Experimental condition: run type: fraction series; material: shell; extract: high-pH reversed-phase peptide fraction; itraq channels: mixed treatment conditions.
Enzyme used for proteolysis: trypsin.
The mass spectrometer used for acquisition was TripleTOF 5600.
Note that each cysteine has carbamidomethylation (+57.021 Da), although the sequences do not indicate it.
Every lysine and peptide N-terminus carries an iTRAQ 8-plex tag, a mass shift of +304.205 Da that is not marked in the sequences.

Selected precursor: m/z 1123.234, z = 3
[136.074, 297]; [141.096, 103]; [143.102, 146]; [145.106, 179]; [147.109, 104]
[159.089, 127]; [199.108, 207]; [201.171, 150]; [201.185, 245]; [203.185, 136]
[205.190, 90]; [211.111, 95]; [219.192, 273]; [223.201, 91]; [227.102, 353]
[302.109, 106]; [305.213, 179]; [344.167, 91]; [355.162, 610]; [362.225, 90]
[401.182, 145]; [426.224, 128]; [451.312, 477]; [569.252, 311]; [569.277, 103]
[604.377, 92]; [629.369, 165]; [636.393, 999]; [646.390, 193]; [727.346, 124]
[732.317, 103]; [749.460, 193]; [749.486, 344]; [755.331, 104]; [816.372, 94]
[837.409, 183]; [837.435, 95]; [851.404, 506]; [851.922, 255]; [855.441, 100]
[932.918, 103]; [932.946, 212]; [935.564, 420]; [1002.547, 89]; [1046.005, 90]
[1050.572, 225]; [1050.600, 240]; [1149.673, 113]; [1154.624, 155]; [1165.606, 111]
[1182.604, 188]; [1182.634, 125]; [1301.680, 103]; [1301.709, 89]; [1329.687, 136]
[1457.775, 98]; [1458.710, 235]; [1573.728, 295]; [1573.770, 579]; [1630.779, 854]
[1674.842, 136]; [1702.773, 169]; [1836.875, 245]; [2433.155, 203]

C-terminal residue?
Lysine (K)

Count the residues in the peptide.
The peptide is 23 residues long.

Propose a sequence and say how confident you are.
GQRPEFYFEDGAYPEQVDWIGQK
Confidence: 99%

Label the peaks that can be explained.
imm. Y	136.07
imm. W	159.09
internal PE-CO	199.11
internal PE	227.10
intact tag	305.21
internal PEQ	355.16
internal VDW	401.18
y1	451.31
b3-NH3	629.37
y3	636.39
b3	646.39
y4	749.49
b12++	851.40
b13++	932.95
y5	935.56
b6-NH3	1002.55
b15++	1046.01
y6	1050.60
y7	1149.67
a7	1154.62
b7-NH3	1165.61
b7	1182.63
b8	1329.69
b9	1458.71
b10	1573.77
b11	1630.78
b18	2433.16

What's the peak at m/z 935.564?
Peak m/z 935.564 -> y5: the last 5 residues (WIGQK), charge 1+.